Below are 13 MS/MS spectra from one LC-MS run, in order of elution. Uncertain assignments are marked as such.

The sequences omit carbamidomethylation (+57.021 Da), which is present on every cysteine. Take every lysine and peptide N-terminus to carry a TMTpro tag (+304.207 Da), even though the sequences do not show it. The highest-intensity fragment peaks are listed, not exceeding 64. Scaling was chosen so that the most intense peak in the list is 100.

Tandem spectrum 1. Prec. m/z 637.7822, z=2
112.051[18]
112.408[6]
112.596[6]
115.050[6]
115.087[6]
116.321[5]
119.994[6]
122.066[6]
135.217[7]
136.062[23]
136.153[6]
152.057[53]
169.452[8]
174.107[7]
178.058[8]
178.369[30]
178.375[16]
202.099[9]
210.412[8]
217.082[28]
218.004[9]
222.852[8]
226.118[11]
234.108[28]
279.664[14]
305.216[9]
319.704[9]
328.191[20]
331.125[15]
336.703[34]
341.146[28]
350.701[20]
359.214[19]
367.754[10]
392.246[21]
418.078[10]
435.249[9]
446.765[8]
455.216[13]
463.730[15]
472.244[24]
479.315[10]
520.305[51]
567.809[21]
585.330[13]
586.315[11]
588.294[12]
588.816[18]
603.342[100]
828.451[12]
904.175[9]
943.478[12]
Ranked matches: {"SQT(+79.97)PQDTN": "confident, 99%"}
Modified residues: phosphorylation on T3 | Calculated mass: 1273.5512 Da | Protein match: BCL2/adenovirus E1B 19 kDa protein-interacting protein 3 (Bnip3, O55003) | Species: Mus musculus
Explained peaks:
234.108  y2
392.246  b1
520.305  b2
115.050  y1-18
217.082  y2-17
331.125  y3-18
603.342  b3-98
828.451  b5-98
943.478  b6-98
341.146  internal PQD
305.216  intact tag

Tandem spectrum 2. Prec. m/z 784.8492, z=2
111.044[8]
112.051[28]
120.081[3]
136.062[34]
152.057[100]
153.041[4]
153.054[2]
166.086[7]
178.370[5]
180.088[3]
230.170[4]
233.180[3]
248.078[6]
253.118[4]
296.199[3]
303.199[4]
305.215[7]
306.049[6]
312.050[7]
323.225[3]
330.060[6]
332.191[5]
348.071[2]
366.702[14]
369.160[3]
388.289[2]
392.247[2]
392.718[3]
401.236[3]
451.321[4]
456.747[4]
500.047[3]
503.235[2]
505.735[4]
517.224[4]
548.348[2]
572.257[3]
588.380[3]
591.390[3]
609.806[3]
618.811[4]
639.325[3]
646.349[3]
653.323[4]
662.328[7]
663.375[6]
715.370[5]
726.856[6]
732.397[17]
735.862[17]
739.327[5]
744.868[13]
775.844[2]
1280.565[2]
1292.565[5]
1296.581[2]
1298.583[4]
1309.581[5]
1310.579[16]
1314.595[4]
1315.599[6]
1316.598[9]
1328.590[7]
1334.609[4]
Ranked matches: {"SRDS(+79.97)PTGSSGSF": "confident, 99%"}
Modified residues: phosphorylation on S4 | Calculated mass: 1567.6840 Da | Protein match: Serine/arginine repetitive matrix protein 2 (Srrm2, Q8BTI8) | Species: Mus musculus
Explained peaks:
166.086  y1
253.118  y2
739.327  y8
392.247  b1
548.348  b2
663.375  b3
646.349  b3-17
732.397  b4-98
505.735  b6-18^2
1298.583  b10-18
609.806  b10-98^2
653.323  b11-98^2
735.862  parent-98^2
775.844  parent-18^2
120.081  F immonium
305.215  intact tag

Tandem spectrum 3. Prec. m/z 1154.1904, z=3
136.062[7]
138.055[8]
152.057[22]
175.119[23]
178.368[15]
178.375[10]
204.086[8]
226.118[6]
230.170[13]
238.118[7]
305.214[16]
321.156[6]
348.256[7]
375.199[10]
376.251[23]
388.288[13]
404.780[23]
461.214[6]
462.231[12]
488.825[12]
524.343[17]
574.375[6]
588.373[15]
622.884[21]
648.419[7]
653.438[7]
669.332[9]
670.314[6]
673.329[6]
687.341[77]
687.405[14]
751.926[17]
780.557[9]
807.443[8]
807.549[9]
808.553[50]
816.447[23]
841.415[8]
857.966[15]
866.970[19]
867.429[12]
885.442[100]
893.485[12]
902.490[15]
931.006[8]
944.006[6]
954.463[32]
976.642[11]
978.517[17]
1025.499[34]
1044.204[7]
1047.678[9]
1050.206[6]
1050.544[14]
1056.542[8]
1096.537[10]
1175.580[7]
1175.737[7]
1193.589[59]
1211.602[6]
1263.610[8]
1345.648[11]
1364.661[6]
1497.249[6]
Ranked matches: {"AKPAAQS(+79.97)EEETATS(+79.97)PAAS(+79.97)PTPQSAER": "fairly confident, 95%"}
Modified residues: phosphorylation on S7, phosphorylation on S14 and phosphorylation on S18 | Calculated mass: 3459.5495 Da | Protein match: Eukaryotic translation initiation factor 3 subunit B (Eif3b, Q8JZQ9) | Species: Mus musculus
Explained peaks:
175.119  y1
375.199  y3
462.231  y4
687.341  y6
885.442  y8
376.251  b1
808.553  b2
404.780  b2^2
976.642  b4
488.825  b4^2
1047.678  b5
524.343  b5^2
1175.737  b6
588.373  b6^2
669.332  y6-18
670.314  y6-17
867.429  y8-18
954.463  y9-98
1025.499  y10-98
1096.537  y11-98
1193.589  y12-98
622.884  b7-98^2
687.405  b8-98^2
751.926  b9-98^2
816.447  b10-98^2
866.970  b11-98^2
902.490  b12-98^2
348.256  a1
780.557  a2
226.118  internal PQ
305.214  intact tag

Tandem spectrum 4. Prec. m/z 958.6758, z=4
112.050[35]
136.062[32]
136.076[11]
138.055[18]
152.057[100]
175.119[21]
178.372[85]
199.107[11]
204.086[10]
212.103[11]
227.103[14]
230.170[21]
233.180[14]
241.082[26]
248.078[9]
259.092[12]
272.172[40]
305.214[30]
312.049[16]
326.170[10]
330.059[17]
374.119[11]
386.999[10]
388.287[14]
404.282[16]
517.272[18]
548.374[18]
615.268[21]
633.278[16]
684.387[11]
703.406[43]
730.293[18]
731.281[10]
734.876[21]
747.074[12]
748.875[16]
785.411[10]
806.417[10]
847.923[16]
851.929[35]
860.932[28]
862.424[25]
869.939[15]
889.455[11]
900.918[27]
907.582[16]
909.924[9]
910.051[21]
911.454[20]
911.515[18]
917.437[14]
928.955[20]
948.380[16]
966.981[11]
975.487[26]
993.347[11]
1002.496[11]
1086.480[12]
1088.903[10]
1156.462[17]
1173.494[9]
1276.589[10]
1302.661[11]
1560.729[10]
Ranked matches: {"VGQNPDTASQGHPEVQAPS(+79.97)QTGSPEAEN(+0.98)GCGSPR": "leaning, 80%"}
Explained peaks:
175.119  y1
272.172  y2
633.278  y6
948.380  y9
404.282  b1
703.406  b4
1302.661  b10
748.875  b12^2
911.454  b15^2
975.487  b16^2
615.268  y6-18
730.293  y7-18
731.281  y7-17
1156.462  y11-18
1002.496  b17-17^2
326.170  internal PEV
305.214  intact tag

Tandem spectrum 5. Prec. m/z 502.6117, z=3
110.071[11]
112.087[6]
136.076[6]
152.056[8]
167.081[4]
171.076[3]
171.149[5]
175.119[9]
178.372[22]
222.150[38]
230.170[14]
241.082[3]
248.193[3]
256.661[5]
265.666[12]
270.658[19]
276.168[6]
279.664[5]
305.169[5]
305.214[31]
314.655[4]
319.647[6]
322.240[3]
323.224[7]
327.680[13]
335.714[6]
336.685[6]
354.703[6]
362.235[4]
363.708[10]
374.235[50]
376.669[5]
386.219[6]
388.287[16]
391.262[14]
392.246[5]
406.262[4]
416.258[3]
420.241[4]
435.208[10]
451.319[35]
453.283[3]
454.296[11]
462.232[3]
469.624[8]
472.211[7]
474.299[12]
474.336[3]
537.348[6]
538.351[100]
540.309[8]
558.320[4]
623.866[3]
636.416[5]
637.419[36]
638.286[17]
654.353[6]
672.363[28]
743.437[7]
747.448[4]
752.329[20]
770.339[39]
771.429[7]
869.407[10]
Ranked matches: {"S(+79.97)PSNVVSK": "confident, 99%"}
Modified residues: phosphorylation on S1 | Calculated mass: 1504.8148 Da | Protein match: Synaptosomal-associated protein 23 (Snap23, O09044) | Species: Mus musculus
Explained peaks:
451.319  y1
538.351  y2
637.419  y3
472.211  b1
770.339  b4
869.407  b5
558.320  b3-98
638.286  b3-18
672.363  b4-98
752.329  b4-18
771.429  b5-98
305.214  intact tag

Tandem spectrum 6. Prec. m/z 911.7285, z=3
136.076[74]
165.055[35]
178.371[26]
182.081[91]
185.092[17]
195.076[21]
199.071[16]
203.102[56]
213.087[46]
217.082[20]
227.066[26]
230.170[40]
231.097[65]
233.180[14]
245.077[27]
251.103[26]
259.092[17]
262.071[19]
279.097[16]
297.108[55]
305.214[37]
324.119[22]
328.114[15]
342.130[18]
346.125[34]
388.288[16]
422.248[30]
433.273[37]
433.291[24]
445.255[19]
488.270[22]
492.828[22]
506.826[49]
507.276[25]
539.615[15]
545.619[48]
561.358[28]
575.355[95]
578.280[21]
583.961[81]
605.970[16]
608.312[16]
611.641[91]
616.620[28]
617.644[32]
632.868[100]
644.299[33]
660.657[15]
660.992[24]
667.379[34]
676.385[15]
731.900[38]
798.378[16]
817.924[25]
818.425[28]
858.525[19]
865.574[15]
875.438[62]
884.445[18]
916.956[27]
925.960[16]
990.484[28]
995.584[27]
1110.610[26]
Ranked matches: {"QKFHDS(+79.97)EGDDTEETEDY": "confident, 99%"}
Modified residues: phosphorylation on S6 | Calculated mass: 2732.1624 Da | Protein match: Bcl-2-associated transcription factor 1 (Bclaf1, Q8K019) | Species: Mus musculus
Explained peaks:
182.081  y1
297.108  y2
433.273  b1
865.574  b2
433.291  b2^2
506.826  b3^2
575.355  b4^2
632.868  b5^2
279.097  y2-18
667.379  b6-98^2
731.900  b7-98^2
817.924  b9-98^2
875.438  b10-98^2
925.960  b11-98^2
990.484  b12-98^2
328.114  internal DTE-18
346.125  internal DTE
136.076  Y immonium
305.214  intact tag
818.425  b9-98^2 iso1

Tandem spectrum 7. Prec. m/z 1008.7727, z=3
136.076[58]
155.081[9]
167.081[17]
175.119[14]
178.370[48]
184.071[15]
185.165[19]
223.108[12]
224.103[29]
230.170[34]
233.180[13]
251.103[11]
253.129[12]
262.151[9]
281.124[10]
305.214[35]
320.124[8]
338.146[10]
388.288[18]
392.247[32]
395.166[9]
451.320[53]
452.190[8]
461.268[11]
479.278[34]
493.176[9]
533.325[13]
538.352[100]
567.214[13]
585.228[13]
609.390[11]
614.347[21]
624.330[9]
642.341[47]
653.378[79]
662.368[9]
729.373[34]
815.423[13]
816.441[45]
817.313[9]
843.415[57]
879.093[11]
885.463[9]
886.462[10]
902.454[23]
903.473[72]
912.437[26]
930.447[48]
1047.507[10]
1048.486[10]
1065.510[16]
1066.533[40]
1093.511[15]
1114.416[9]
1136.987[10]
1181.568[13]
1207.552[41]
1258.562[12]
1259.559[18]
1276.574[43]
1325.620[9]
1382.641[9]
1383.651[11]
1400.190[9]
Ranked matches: {"SSYSNSYNS(+79.97)PGGGGGSDYSYDSK": "confident, 98%"}
Modified residues: phosphorylation on S9 | Calculated mass: 3023.2955 Da | Protein match: Interleukin enhancer-binding factor 3 (Ilf3, Q9Z1X4) | Species: Mus musculus
Explained peaks:
451.320  y1
538.352  y2
653.378  y3
816.441  y4
903.473  y5
1066.533  y6
1181.568  y7
1325.620  y9
1382.641  y10
392.247  b1
479.278  b2
642.341  b3
729.373  b4
843.415  b5
930.447  b6
1093.511  b7
1207.552  b8
885.463  y5-18
461.268  b2-18
624.330  b3-18
912.437  b6-18
1276.574  b9-98
614.347  a3
815.423  a5
902.454  a6
1065.510  a7
155.081  internal PG
223.108  internal SY-28
251.103  internal SY
136.076  Y immonium
305.214  intact tag
1383.651  y10 iso1

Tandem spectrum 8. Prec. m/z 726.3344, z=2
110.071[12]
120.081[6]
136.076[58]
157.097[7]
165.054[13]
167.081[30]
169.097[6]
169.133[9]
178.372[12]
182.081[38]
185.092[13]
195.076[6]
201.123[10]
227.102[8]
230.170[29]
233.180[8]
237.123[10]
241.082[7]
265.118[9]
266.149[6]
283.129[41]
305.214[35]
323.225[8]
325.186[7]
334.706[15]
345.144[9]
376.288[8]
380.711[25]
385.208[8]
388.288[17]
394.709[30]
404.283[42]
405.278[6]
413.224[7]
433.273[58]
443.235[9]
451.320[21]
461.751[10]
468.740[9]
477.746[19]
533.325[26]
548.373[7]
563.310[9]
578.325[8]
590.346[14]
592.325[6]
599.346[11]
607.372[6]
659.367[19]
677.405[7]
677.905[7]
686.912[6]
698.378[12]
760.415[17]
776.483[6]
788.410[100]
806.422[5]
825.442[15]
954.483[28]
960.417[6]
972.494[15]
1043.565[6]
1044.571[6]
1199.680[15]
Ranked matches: {"VEGS(+79.97)EPSVTY": "fairly confident, 95%"}
Modified residues: phosphorylation on S4 | Calculated mass: 1450.6553 Da | Protein match: Cytochrome b5 type B (Cyb5b, Q9CQX2) | Species: Mus musculus
Explained peaks:
182.081  y1
283.129  y2
404.283  b1
533.325  b2
590.346  b3
265.118  y2-18
659.367  b4-98
788.410  b5-98
972.494  b7-98
376.288  a1
385.208  internal PSVT
136.076  Y immonium
305.214  intact tag

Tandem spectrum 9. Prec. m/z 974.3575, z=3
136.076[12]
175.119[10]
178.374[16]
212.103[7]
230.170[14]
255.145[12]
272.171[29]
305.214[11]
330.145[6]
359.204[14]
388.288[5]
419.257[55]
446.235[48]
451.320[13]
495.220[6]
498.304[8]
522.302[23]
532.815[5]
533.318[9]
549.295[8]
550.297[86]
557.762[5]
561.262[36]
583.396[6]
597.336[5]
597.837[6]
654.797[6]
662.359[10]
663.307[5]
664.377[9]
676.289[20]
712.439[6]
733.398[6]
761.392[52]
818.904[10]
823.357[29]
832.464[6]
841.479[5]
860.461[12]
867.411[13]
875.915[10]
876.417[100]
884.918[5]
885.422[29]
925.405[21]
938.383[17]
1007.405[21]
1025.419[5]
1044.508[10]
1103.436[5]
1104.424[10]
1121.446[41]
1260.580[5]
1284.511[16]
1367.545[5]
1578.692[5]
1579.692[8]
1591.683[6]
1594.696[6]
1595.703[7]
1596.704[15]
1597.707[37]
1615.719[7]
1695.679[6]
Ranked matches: {"NMPNVS(+79.97)DSET(+79.97)YNS(+79.97)DFDDSSPR": "tentative, 55%", "NMPNVS(+79.97)DS(+79.97)ETYNS(+79.97)DFDDSSPR": "doubtful, 25%", "NMPNVSDS(+79.97)ET(+79.97)YNS(+79.97)DFDDSSPR": "doubtful, 20%"}
Protein match: Deoxynucleotidyltransferase terminal-interacting protein 2 (Dnttip2, Q8R2M2) | Species: Mus musculus
Explained peaks for the first candidate:
175.119  y1
272.171  y2
359.204  y3
446.235  y4
561.262  y5
676.289  y6
823.357  y7
938.383  y8
419.257  b1
550.297  b2
761.392  b4
860.461  b5
255.145  y2-17
1007.405  y9-98
1121.446  y10-98
1284.511  y11-98
1044.508  b7-98
1260.580  b9-98
522.302  a2
733.398  a4
832.464  a5
212.103  internal PN
136.076  Y immonium
305.214  intact tag

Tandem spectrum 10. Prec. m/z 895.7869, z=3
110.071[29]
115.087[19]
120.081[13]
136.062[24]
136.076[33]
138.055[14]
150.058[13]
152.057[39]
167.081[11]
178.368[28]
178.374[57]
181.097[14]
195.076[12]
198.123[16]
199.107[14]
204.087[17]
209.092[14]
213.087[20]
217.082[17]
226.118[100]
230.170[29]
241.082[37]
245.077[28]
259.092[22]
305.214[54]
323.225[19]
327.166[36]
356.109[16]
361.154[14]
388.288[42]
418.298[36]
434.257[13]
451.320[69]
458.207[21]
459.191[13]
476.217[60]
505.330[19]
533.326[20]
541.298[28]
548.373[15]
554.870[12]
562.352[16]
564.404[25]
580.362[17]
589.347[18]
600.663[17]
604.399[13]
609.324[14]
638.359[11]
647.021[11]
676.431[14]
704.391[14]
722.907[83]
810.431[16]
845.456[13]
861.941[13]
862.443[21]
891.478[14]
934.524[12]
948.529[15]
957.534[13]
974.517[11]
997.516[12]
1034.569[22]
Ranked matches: {"LSVGSVSSRPST(+79.97)PTLGTPTPQTM": "doubtful, 35%", "LSVGS(+79.97)VSSRPSTPTLGTPTPQTM": "doubtful, 35%", "LSVGSVSSRPS(+79.97)TPTLGTPTPQTM": "doubtful, 10%"}
Explained peaks for the first candidate:
150.058  y1
476.217  y4
418.298  b1
505.330  b2
604.399  b3
589.347  b9^2
361.154  y3-18
458.207  y4-18
459.191  y4-17
722.907  b12-98^2
861.941  b14-18^2
957.534  b17-98^2
997.516  b17-18^2
327.166  internal TPQ
305.214  intact tag
862.443  b14-18^2 iso1

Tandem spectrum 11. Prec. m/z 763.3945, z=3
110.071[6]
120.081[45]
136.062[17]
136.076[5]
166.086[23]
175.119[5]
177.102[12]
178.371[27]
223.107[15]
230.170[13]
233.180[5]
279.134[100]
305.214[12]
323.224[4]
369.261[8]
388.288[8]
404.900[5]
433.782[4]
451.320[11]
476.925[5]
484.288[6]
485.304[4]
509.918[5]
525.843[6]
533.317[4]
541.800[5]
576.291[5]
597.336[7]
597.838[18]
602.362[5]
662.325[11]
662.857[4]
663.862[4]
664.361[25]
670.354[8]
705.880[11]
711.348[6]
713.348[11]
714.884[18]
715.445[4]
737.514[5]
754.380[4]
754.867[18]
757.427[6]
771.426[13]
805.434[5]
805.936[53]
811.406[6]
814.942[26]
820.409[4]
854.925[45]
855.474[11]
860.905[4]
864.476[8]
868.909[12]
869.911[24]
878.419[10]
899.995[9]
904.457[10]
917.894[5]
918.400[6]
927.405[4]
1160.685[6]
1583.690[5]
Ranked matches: {"KYS(+79.97)NEDTLSVALPY": "confident, 99%"}
Modified residues: phosphorylation on S3 | Calculated mass: 2287.1634 Da | Protein match: Elongation factor 1-gamma (Eef1g, Q9D8N0) | Species: Mus musculus
Explained peaks:
279.134  y2
737.514  b1
369.261  b1^2
713.348  b6^2
820.409  b8^2
485.304  b3-98^2
664.361  b6-98^2
714.884  b7-98^2
754.867  b7-18^2
771.426  b8-98^2
811.406  b8-18^2
814.942  b9-98^2
854.925  b9-18^2
864.476  b10-98^2
904.457  b10-18^2
899.995  b11-98^2
136.076  Y immonium
305.214  intact tag

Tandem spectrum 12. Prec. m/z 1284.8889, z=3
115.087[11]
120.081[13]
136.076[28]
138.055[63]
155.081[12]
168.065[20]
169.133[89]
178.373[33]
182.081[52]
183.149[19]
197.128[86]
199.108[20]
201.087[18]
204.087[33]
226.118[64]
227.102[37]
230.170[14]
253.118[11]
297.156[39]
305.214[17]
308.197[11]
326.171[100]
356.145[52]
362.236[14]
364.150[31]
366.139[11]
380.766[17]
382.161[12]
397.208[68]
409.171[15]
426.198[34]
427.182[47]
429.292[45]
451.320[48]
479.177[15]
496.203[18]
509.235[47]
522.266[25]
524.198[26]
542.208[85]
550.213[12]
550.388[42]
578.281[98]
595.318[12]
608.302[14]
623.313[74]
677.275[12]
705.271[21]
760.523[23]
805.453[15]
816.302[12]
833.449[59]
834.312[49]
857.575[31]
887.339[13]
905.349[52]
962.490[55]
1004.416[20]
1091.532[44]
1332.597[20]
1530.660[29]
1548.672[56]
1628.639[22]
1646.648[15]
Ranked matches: {"GCTPIEEGS(+79.97)DSEPQAETVPEEADYEAVPVEAY": "tentative, 60%", "GCTPIEEGSDS(+79.97)EPQAETVPEEADYEAVPVEAY": "doubtful, 30%"}
Protein match: G-patch domain and KOW motifs-containing protein (Gpkow, Q56A08) | Species: Mus musculus
Explained peaks for the first candidate:
182.081  y1
253.118  y2
382.161  y3
578.281  y5
362.236  b1
522.266  b2
623.313  b3
833.449  b5
962.490  b6
1091.532  b7
1646.648  b12
364.150  y3-18
1332.597  b10-98
1548.672  b12-98
1628.639  b12-18
595.318  a3
805.453  a5
297.156  internal PQA
326.171  internal VPE
356.145  internal PEE
397.208  internal EAVP
426.198  internal EPQA
427.182  internal PEEA
479.177  internal EADY
542.208  internal PEEAD
705.271  internal PEEADY
136.076  Y immonium
305.214  intact tag

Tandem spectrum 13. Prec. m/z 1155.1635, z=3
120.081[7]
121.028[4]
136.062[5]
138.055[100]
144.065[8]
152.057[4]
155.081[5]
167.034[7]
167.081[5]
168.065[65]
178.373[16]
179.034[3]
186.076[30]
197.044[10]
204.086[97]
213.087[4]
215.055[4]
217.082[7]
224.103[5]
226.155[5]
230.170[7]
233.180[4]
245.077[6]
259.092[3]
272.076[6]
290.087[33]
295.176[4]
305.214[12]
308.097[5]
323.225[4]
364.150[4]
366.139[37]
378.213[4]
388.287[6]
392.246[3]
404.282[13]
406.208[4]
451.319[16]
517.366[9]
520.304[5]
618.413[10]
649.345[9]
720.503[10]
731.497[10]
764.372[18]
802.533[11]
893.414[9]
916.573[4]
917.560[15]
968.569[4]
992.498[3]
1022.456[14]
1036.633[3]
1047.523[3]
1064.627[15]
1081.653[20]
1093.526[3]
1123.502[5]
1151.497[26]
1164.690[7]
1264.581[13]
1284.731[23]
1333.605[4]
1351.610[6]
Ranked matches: {"SQEDEEEISTS(+79.97)PGVSEFVSDAFDTCSLN": "doubtful, 30%", "SQEDEEEISTSPGVSEFVSDAFDTCS(+79.97)LN": "doubtful, 20%", "SQEDEEEISTSPGVSEFVSDAFDT(+79.97)CSLN": "doubtful, 15%", "SQEDEEEISTSPGVSEFVS(+79.97)DAFDTCSLN": "doubtful, 10%"}
Explained peaks for the first candidate:
392.246  b1
520.304  b2
649.345  b3
764.372  b4
893.414  b5
1022.456  b6
1151.497  b7
1264.581  b8
1351.610  b9
1333.605  b9-18
1123.502  a7
120.081  F immonium
305.214  intact tag

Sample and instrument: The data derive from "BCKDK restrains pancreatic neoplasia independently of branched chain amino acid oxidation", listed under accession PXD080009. The specimen is from Mus musculus. Sample conditions: material: pancreas tissue; extract: phosphopeptide enrichment (Fe-NTA). The peptides come from proteins digested with trypsin. Spectra were recorded on Orbitrap Fusion Lumos using HCD fragmentation.